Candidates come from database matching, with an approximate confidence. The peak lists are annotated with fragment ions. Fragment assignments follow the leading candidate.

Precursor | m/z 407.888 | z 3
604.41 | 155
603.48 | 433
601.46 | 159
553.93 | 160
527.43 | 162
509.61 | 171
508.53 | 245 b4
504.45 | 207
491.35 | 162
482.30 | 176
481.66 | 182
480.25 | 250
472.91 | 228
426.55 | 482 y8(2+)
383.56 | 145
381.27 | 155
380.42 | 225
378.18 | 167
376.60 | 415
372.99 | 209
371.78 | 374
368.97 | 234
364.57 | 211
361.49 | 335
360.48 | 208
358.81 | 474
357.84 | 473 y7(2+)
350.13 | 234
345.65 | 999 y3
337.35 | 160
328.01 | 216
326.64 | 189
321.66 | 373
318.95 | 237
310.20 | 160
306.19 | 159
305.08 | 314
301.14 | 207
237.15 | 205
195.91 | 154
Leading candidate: [-17.0265]-QMQHLAGKGIR - likely, 75%

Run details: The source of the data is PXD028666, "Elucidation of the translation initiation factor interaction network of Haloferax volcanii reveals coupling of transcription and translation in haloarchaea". The sample originates from Haloferax volcanii. Sample details: material: cytoplasmic extract, nickel affinity eluate; extract: His6-tag co-affinity isolation, tryptic digest. The sample was digested using trypsin. Fragment spectra were generated by CID and measured on LTQ Orbitrap Velos. The fragment scans are low resolution (about ±0.5 m/z).